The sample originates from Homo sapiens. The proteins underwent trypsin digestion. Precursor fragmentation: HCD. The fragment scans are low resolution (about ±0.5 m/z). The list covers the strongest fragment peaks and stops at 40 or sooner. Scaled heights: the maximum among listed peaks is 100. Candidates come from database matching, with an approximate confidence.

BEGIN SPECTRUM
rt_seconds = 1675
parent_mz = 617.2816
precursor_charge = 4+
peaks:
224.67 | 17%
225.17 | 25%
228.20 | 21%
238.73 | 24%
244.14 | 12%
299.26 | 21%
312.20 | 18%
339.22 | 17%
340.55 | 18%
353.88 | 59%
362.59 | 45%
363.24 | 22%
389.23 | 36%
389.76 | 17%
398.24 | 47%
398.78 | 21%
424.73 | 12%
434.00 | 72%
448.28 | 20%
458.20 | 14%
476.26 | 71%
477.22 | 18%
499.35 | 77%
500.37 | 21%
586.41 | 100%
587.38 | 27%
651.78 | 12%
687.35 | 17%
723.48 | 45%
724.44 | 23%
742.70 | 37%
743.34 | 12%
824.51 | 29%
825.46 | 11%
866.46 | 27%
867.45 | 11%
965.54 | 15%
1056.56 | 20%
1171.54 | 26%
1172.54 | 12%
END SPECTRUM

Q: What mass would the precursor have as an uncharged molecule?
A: Multiplying (m/z − 1.00728) by 4 gives a neutral mass of 2465.097 Da.

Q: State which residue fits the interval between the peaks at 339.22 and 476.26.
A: Measured gap 137.04 versus residue mass 137.06: a match to histidine (H).

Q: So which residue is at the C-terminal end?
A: It is arginine (R).

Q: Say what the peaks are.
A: 499.35: y4; 586.41: y5; 723.48: y6; 824.51: y7; 1056.56: y9; 1171.54: y10; 651.78: y11 2+; 687.35: y12 2+; 225.17: b2; 339.22: b4; 476.26: b5; 238.73: b5 2+; 312.20: b6 2+; 398.24: b8 2+; 866.46: b9; 434.00: b9 2+; 965.54: b10; 389.23: b12 3+; 458.20: b5-H2O; 448.28: a5; 362.59: b7 2+ or y6 2+; 477.22: b5 isotope; 500.37: y4 isotope; 587.38: y5 isotope; 825.46: y7 isotope; 867.45: b9 isotope; 1172.54: y10 isotope

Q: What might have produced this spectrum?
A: HSGGHFTAAVQAMDCETHSPQVR
Assignment confidence: 0.99

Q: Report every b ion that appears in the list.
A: b2, b4, b5, b6, b8, b9, b10 and b12.

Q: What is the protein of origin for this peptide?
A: Dual specificity tyrosine-phosphorylation-regulated kinase 1A (DYRK1A, Q13627), residues 537 to 559.

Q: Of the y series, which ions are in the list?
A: y4, y5, y6, y7, y9, y10, y11 and y12.

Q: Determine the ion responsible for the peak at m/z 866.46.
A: m/z 866.46 represents b9, namely the first 9 residues (HSGGHFTAA), charge 1+.